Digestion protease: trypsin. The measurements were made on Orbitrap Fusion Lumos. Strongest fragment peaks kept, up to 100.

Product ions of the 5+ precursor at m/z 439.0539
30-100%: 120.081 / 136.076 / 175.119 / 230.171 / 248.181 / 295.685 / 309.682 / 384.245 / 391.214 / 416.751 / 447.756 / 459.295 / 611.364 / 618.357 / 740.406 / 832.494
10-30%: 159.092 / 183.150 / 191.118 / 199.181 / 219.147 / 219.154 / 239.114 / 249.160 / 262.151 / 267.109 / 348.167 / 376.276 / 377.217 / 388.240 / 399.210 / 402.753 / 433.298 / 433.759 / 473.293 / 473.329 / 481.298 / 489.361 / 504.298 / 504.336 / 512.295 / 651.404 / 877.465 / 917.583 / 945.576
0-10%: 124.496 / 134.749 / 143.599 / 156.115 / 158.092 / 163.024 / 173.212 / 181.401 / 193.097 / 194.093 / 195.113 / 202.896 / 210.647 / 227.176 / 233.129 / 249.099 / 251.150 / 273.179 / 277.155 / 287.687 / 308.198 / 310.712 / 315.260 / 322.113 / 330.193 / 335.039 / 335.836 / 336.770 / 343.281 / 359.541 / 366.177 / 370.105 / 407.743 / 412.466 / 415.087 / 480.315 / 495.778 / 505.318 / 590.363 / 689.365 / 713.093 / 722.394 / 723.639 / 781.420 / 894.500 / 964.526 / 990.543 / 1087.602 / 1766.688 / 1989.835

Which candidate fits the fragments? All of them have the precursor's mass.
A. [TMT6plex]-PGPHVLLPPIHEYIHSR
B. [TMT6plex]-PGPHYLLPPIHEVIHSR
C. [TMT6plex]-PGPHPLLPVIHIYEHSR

B; [TMT6plex]-PGPHYLLPPIHEVIHSR. Ion types: b and y; matched: 8 for A, 19 for B and 8 for C.

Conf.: firm
What each peak is:
- 175.12: y1
- 262.15: y2
- 399.21: y3
- 512.30: y4
- 611.36: y5
- 740.41: y6
- 877.47: y7
- 990.54: y8
- 495.78: y8^2
- 1087.60: y9
- 384.25: b2
- 481.30: b3
- 618.36: b4
- 309.68: b4^2
- 781.42: b5
- 391.21: b5^2
- 894.50: b6
- 447.76: b6^2
- 504.30: b7^2
- 158.09: y1-17
- 722.39: y6-18
- 590.36: a4
- 308.20: int(LPP)
- 348.17: int(HEV-18)
- 366.18: int(HEV)
- 136.08: Y immonium
- 230.17: intact tag